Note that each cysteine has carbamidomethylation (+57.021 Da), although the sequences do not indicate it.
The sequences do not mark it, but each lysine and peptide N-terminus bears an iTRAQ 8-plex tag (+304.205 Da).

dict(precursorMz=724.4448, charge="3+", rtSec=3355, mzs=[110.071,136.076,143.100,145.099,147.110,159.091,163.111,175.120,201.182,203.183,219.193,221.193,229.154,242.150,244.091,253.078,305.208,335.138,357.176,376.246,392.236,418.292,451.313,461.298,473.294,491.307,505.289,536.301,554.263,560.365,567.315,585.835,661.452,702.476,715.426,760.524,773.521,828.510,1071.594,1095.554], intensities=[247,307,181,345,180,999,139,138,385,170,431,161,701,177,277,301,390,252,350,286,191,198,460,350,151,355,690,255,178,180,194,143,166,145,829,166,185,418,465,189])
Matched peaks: y2 at 229.15, internal VAA at 242.15, internal LQD at 357.18, b1 at 376.25, b2 at 505.29, internal PILQD at 567.32, y3 at 661.45, internal AVVK at 702.48, b4 at 715.43, y4 at 760.52, b5 at 828.51, b7 at 1071.59
Best match: AEPILQDVAAVVKPL [0.99]
Elemental formula: C86[13C]14H171N23[15N]2O27
Bonds covered: 8 of 14
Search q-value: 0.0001
Species: Penaeus vannamei
Order taken from the database: P3-I4, Q6-D7, V8-V11, P14-L15

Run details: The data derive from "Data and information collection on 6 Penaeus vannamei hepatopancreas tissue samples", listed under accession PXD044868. The sample was sourced from Penaeus vannamei. The peptides result from digestion with trypsin. Instrument of acquisition: Q Exactive HF.